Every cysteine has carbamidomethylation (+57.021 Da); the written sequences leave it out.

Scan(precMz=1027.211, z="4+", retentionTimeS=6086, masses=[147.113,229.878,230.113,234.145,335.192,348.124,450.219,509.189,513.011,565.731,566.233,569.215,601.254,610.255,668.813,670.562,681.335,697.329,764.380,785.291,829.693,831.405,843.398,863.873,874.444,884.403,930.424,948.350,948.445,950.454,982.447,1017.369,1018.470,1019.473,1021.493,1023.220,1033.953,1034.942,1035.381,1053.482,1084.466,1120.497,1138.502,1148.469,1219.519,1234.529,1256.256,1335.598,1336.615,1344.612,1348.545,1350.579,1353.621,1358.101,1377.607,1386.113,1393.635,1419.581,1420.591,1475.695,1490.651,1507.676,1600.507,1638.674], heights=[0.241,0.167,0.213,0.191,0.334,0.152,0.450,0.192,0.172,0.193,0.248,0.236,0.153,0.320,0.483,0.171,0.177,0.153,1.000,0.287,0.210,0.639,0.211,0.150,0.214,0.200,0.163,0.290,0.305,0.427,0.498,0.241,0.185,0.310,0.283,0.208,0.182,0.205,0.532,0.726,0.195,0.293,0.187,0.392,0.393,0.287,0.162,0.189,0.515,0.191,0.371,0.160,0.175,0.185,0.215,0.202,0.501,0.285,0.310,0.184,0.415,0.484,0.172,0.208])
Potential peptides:
- HMNADTDYSIAEAAFNKGETAM(ox)TINGPWAW(diox)SNIDTSK - uncertain
- HMNADTDYSIAEAAFNKGETAM(ox)TINGPW(diox)AWSNIDTSK - outside chance
Species: Escherichia coli | Neutral mass: 4104.815 Da
Peak assignments (top candidate): y7 764.380, y9 1053.482, b9 1035.381, y11 1336.615, y12 1393.635, y8 982.447, y13 1507.676, y11^2 668.813, y4 450.219, b10 1148.469, b12 1348.545, y3 335.192, b11^2 610.255, b13 iso1 1420.591, b8 948.350, b23-H2O^2 1234.529, b7 785.291, b13 1419.581, b10-H2O^2 iso1 566.233, b9-H2O 1017.369, y1 147.113, b5 569.215, b10-H2O^2 565.731, b9-H2O^2 509.189, y2 234.145, y24-NH3^2 1335.598, y12^2 697.329, b11-H2O^2 601.254

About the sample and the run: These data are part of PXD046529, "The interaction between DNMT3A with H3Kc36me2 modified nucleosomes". The specimen is from Homo sapiens. Sample conditions: material: recombinant DNMT3A1 (1-427) in complex with H3Kc36me2 nucleosomes; treatment: EDC/sulfo-NHS cross-linking; extract: gel bands above DNMT3A1 1-427, tryptic digest. For digestion, trypsin was used. Measured on Orbitrap Fusion Lumos.